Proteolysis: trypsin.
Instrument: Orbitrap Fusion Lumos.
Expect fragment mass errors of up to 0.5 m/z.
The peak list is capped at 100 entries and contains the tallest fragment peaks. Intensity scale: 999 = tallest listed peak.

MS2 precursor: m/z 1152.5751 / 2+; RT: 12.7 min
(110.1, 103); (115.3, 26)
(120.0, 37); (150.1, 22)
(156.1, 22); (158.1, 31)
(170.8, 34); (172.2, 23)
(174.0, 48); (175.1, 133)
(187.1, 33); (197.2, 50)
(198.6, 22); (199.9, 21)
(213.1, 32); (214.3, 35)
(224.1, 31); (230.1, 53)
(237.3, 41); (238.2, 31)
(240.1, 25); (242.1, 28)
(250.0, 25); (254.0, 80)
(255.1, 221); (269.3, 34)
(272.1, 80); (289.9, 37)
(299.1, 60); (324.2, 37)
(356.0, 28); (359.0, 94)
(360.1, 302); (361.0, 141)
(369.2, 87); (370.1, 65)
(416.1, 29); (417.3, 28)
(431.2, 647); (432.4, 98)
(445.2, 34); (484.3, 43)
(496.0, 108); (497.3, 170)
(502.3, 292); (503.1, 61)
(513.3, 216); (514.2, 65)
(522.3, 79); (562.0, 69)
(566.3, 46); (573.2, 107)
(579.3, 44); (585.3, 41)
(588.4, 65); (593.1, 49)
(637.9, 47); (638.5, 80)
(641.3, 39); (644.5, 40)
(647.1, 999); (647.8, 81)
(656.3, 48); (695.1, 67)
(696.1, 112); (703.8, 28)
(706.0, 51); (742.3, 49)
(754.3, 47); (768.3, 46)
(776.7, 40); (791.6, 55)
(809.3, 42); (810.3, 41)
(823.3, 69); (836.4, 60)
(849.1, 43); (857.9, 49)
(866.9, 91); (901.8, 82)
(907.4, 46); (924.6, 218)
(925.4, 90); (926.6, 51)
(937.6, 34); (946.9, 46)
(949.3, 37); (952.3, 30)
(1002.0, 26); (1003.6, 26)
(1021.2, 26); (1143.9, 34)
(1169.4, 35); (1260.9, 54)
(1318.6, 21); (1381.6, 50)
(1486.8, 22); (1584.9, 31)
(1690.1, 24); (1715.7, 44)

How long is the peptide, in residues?
24 residues in total.

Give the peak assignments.
175.1,y1 +R
272.1,y2 +P
513.3,y5 +PGS
641.3,y7 +GA
754.3,y8 +L
924.6,y10 +LG
647.1,y13++ +RPD
866.9,y18++
901.8,y19++ +A
937.6,y20++ +A
174.0,b1 +[+42.0106]-M
360.1,b3 +EG
431.2,b4 +A
502.3,b5 +A
573.2,b6 +A
158.1,y1-NH3
255.1,y2-NH3
566.3,y6-H2O
484.3,b5-H2O
503.1,b5 isotope
514.2,y5 isotope
925.4,y10 isotope

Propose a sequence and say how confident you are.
{"[+42.0106]-MEGAAAPVAGDRPDLGLGAPGSPR": 0.99}

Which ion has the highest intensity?
m/z 647.1 is assigned as y13++, that is, the last 13 residues (RPDLGLGAPGSPR), charge 2+.

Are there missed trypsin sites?
No missed cleavages.

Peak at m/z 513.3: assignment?
What appears at m/z 513.3 is y5, namely the last 5 residues (PGSPR), charge 1+.